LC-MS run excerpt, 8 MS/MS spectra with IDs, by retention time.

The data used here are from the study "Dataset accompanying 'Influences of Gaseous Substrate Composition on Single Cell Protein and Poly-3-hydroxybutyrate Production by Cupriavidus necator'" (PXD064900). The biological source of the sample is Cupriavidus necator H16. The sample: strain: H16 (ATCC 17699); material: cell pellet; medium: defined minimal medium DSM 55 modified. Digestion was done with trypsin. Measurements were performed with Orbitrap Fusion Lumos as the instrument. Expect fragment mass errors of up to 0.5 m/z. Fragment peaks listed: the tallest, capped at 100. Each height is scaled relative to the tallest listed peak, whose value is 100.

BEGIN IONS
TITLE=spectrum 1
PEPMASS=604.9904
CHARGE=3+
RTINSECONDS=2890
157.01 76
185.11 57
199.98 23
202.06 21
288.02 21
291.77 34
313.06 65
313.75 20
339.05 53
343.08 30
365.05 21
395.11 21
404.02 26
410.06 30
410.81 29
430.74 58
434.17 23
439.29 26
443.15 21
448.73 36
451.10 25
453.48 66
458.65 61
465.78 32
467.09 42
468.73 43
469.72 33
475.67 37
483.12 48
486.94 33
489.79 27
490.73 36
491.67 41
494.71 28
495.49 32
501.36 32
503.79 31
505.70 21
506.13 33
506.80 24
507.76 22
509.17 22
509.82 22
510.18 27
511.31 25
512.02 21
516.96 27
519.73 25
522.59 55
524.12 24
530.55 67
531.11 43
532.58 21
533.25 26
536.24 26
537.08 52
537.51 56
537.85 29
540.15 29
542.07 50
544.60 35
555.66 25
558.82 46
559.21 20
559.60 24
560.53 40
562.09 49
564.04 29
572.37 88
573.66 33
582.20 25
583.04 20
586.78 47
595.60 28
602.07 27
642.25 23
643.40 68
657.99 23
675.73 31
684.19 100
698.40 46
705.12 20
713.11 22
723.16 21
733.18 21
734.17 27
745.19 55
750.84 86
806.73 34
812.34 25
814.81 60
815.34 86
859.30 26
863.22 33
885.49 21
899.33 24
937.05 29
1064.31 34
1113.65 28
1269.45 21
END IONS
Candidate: ALQADGKDDQQAVLRGK
Match confidence: very strong
Precursor mass error: +0.2 ppm | Explained intensity: 13% | Backbone bonds with an ion: 6 of 16
Peak identities: y5 572.37; y14²⁺ 750.84; y15²⁺ 815.34; y6 643.40; b2 185.11; y9³⁺ 339.05; y12²⁺ 657.99

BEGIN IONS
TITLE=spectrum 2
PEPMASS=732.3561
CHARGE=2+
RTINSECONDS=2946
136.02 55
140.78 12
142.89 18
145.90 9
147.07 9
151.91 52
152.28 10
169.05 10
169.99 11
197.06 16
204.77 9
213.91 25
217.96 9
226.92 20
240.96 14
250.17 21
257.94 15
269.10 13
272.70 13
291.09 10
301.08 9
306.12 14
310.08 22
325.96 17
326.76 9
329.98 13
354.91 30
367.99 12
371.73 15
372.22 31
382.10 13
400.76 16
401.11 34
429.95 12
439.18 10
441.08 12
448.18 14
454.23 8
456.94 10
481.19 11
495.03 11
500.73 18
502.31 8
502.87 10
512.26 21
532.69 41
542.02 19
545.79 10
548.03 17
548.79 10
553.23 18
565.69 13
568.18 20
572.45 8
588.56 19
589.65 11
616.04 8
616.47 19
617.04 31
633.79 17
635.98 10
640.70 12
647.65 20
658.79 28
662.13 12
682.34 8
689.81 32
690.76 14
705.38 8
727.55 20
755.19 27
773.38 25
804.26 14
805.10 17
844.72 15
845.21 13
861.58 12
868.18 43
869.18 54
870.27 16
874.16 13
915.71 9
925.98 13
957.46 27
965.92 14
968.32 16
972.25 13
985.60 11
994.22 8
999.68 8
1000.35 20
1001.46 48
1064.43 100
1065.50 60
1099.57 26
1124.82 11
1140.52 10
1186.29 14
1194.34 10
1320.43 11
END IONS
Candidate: AAAGEPVISDSM[Oxidation]TAK
Match confidence: very strong
Precursor mass error: +0.2 ppm | Explained intensity: 20% | Backbone bonds with an ion: 7 of 14
Peak identities: y10 1064.43; y10 M+1 1065.50; y8 868.18; y10²⁺ 532.69; y7 755.19; b3 213.91; b2 142.89; y5 553.23; b5-H2O 382.10; y2 217.96; y3-H2O 301.08

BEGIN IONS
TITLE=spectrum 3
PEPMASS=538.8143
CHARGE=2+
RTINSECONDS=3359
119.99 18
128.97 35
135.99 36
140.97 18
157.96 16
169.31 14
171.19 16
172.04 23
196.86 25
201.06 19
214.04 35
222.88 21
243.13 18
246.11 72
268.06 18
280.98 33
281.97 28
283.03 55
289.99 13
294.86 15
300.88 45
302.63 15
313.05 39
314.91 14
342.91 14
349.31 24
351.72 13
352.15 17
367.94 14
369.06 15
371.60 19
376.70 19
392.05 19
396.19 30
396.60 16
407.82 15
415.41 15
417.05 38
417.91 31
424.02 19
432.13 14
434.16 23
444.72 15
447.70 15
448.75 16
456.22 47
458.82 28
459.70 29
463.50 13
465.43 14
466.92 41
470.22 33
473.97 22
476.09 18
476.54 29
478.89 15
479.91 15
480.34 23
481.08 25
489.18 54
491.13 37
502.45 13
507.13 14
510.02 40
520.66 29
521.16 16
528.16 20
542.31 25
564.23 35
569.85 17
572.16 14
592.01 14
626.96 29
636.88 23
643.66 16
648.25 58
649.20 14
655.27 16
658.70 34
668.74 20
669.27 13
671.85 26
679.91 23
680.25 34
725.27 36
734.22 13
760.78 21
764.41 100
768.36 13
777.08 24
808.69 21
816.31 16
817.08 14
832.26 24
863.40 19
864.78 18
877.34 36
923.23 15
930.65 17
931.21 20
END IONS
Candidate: VNVTVFNRK
Match confidence: strong
Precursor mass error: +0.2 ppm | Explained intensity: 17% | Backbone bonds with an ion: 5 of 8
Peak identities: y6 764.41; y8²⁺ 489.18; b3 313.05; y3 417.05; b2 214.04; y4 564.23; y1-H2O 128.97; b4-H2O 396.19; y7 863.40; immonium F 119.99

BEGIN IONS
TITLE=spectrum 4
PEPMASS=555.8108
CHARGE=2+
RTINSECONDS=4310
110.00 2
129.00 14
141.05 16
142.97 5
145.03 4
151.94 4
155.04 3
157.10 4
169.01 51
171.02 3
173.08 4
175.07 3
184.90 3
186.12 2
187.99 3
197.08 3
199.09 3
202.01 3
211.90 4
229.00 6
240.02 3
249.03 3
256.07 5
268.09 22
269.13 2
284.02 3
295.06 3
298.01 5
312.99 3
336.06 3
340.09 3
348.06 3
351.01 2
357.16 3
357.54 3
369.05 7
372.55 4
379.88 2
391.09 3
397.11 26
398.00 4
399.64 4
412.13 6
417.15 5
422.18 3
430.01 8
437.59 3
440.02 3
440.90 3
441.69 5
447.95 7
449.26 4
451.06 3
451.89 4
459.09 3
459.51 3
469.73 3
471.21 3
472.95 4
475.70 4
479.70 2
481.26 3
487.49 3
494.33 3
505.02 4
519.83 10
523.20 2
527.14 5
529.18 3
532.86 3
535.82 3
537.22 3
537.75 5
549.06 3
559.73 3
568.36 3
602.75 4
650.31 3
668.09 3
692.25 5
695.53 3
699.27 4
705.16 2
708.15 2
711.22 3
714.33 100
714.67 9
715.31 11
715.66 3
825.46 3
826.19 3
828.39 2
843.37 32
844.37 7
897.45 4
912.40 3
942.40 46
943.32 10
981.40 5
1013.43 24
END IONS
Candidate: PAVEPSLIER
Match confidence: very strong
Precursor mass error: -0.9 ppm | Explained intensity: 51% | Backbone bonds with an ion: 6 of 9
Peak identities: y6 714.33; b2 169.01; y8 942.40; y7 843.37; b4 397.11; y9 1013.43; b3 268.09; a2 141.05; y8 M+1 943.32; y7 M+1 844.37; y3 417.15; b4 M+1 398.00; y1 175.07

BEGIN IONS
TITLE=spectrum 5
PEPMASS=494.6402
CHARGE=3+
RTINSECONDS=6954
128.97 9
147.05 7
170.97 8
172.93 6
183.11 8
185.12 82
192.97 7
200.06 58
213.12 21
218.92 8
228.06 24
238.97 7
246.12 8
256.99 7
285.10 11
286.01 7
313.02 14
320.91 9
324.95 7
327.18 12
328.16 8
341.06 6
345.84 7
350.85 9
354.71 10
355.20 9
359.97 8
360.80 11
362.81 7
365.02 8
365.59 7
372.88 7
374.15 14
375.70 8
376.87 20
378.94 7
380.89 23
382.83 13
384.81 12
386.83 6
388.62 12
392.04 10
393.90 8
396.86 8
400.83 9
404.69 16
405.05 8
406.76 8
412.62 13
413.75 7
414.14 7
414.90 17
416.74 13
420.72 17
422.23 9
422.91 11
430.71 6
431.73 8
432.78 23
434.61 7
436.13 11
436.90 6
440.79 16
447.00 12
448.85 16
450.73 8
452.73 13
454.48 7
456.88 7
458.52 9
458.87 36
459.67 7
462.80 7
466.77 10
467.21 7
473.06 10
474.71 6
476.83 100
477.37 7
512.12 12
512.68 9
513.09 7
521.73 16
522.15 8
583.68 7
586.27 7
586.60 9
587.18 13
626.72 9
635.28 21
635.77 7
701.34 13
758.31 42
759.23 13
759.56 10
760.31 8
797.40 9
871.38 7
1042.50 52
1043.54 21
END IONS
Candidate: VINLGNLGDIVKVK
Match confidence: very strong
Precursor mass error: +0.7 ppm | Explained intensity: 32% | Backbone bonds with an ion: 11 of 13
Peak identities: a2 185.12; y10 1042.50; y7 758.31; y2-H2O 228.06; b2 213.12; y10 M+1 1043.54; y12²⁺ 635.28; b9²⁺ 448.85; y10²⁺ 521.73; y3 374.15; y7 M+1 759.23; y6 701.34; b3 327.18; y8²⁺ 436.13; y4 473.06; b4-H2O 422.23; y1-H2O 128.97; y2 246.12; y1 147.05; y8 871.38; b7²⁺ 362.81; y5 586.27

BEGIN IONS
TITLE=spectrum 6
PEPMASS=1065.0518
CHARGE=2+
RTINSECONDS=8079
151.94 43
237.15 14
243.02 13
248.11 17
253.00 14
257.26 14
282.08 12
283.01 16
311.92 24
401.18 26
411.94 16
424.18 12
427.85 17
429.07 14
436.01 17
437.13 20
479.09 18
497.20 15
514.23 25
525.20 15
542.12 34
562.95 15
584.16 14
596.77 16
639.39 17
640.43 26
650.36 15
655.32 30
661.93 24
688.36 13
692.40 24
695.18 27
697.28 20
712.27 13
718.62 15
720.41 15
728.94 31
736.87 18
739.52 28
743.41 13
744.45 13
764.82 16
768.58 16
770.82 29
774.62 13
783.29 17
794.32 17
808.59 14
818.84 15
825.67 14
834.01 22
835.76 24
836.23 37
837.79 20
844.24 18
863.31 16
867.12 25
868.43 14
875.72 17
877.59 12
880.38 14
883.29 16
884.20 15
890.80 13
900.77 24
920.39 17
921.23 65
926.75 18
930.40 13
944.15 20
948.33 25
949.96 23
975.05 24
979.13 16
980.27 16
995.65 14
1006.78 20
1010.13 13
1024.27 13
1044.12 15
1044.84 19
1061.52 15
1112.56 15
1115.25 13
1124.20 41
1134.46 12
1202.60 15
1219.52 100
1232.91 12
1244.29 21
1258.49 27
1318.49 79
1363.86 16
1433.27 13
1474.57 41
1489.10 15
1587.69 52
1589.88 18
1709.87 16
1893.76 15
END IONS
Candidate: ADNQILGVVSALQQQYPER
Match confidence: very strong
Precursor mass error: -1.0 ppm | Explained intensity: 29% | Backbone bonds with an ion: 9 of 18
Peak identities: y10 1219.52; y11 1318.49; y14 1587.69; y13 1474.57; b5 542.12; y13-H2O²⁺ 728.94; b6 655.32; b7-NH3 695.18; y3 401.18; a5 514.23; y7 948.33; y5 692.40; b8-NH3 or y14²⁺ 794.32; a8 783.29; b4-NH3 411.94; b3-H2O 283.01; y8 1061.52; b5-NH3 525.20; y7-H2O 930.40; b7 712.27

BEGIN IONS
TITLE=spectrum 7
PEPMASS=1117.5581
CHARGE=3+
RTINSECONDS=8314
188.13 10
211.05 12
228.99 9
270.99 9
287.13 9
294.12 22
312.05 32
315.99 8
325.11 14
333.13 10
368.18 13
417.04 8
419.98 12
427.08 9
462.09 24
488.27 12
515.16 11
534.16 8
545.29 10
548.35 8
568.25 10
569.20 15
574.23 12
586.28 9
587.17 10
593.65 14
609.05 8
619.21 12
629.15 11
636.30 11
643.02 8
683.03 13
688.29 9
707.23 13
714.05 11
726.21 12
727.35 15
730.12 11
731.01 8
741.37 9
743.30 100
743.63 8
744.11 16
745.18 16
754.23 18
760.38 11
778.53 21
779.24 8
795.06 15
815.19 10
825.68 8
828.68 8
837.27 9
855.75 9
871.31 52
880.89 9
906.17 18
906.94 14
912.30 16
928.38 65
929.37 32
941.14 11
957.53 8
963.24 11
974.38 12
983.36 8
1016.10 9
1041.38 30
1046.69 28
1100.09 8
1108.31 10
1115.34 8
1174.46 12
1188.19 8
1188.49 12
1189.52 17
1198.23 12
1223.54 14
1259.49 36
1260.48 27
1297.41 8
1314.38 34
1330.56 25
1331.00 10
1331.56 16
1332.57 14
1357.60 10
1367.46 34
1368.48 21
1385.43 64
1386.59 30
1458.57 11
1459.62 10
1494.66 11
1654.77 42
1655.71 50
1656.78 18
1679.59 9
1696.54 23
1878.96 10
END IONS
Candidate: VGGTAQDAANDDAGAAPLTPVQAAFLGQPLAEASR
Match confidence: strong
Precursor mass error: -0.4 ppm | Explained intensity: 51% | Backbone bonds with an ion: 16 of 34
Peak identities: y7 743.30; y9 928.38; b16 1385.43; y8 871.31; y16 M+1 1655.71; y16 1654.77; y12 1259.49; b16-H2O 1367.46; b15 1314.38; y9 M+1 929.37; b16 M+1 1386.59; y10 1041.38; b23²⁺ 1046.69; y12 M+1 1260.48; y13 1330.56; y4 462.09; b19 1696.54; b16-H2O M+1 1368.48; b9-NH3 754.23; y11 1188.49; y7-NH3 726.21; b7 629.15; y14 1458.57; y5-H2O 515.16; y3 333.13; y14 M+1 1459.62; b15-NH3 1297.41; y19²⁺ or b11-NH3 983.36; y3-NH3 315.99; b12 1115.34; y15²⁺ 779.24

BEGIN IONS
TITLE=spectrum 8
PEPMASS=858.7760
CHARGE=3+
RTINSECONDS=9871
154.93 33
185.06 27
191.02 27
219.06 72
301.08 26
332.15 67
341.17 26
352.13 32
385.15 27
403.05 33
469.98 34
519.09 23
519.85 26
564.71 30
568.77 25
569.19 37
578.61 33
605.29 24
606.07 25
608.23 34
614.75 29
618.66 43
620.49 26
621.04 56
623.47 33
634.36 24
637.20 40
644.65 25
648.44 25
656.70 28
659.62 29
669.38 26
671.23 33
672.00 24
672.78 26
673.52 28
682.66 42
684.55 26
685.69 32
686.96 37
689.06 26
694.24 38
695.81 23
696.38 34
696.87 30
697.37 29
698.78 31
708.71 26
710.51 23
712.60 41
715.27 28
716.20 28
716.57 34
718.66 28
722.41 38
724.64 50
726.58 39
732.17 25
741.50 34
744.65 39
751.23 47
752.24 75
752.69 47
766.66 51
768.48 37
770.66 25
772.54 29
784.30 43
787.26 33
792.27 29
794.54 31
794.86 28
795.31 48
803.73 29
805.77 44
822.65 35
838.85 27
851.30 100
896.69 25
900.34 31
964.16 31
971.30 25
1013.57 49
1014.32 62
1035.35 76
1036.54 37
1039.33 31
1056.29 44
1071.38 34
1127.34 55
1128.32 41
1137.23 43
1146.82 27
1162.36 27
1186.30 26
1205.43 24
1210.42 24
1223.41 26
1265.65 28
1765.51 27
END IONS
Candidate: FAIAPENEAALLEAVALVDTQM[Oxidation]NK
Match confidence: strong
Precursor mass error: +0.6 ppm | Explained intensity: 28% | Backbone bonds with an ion: 12 of 23
Peak identities: y7 851.30; y9 1035.35; y6 752.24; b2 219.06; b3 332.15; b10 1014.32; b12²⁺ 621.04; b11 1127.34; y13²⁺ 724.64; b16²⁺ 805.77; b11 M+1 1128.32; y5 637.20; y9 M+1 1036.54; b4 403.05; b13²⁺ 685.69; a7 or y13-H2O²⁺ 715.27; b4-H2O 385.15; a2 191.02; b15²⁺ 770.66; y4-NH3 519.09